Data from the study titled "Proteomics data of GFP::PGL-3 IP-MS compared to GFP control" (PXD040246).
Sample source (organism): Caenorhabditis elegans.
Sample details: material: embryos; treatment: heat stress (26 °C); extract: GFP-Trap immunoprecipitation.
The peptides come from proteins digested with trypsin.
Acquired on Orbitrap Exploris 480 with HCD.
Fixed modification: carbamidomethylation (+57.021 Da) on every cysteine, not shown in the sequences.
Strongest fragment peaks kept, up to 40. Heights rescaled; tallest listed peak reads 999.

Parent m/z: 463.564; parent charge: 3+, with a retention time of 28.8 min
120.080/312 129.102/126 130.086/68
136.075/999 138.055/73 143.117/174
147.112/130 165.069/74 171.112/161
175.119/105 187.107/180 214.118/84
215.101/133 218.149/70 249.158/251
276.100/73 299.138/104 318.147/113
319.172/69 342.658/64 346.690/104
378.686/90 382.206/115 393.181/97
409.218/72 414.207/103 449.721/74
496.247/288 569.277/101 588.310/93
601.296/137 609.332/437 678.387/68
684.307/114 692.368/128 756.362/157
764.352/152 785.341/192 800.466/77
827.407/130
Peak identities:
y1 +R: 175.119
y4 +HEQ: 569.277
y5 +N(+0.98): 684.307
y5^2: 342.658
y6 +T: 785.341
y6^2: 393.181
y7^2 +L: 449.721
y3-H2O: 414.207
a2: 249.158
imm. Y: 136.075
Putative IDs:
1) YLDVLTN(+0.98)HEQR (prob. 0.99)
Formula: C60H93N17O21
Theoretical neutral mass: 1387.6732 Da
Bonds covered: 5 of 10
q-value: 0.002
Organism: Caenorhabditis elegans
Neutral mass: 1387.670 Da
Order not shown by the fragments: Y1-V4, H8-Q10